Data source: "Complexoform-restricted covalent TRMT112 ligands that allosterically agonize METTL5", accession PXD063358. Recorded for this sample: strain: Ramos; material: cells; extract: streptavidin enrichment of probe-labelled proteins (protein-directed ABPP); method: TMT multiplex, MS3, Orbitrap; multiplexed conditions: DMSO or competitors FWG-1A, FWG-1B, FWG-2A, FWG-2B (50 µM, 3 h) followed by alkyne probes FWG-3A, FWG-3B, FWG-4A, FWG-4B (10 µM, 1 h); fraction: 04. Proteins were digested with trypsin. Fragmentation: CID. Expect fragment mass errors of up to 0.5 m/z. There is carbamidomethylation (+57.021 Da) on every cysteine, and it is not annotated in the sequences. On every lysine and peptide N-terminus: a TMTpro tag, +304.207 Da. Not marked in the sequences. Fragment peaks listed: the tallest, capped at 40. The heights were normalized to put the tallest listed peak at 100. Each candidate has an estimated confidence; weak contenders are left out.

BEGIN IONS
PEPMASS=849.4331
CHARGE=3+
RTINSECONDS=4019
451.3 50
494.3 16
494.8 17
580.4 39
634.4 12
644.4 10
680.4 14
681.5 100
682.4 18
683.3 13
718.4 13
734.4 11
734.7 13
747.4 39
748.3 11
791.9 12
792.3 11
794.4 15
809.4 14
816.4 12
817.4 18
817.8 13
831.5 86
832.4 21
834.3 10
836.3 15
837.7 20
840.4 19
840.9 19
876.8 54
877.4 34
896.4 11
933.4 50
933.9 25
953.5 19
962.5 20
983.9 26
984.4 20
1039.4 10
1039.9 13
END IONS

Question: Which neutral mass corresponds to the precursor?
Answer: The expression (m/z − 1.00728) × 3 evaluates to 2545.277 Da.

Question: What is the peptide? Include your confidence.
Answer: SNQISQCESEDLGITEK, probability 0.99

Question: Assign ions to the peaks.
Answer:
ion	m/z
y1+	451.3
y2+	580.4
b3+	634.4
y3+	681.5
y3+ 13C	682.4
b10++	734.4
b4+	747.4
b4+ 13C	748.3
b11++	791.9
y4+	794.4
b13++	876.8
b14++	933.4
b6+	962.5
b15++	983.9

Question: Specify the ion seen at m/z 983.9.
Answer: Ion: b15++. m/z: 983.9. Corresponds to the first 15 residues (SNQISQCESEDLGIT), charge 2+.

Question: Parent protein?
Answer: Protein TASOR 2 (TASOR2, Q5VWN6), residues 1435 to 1451.

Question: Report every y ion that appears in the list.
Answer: y1, y2, y3 and y4.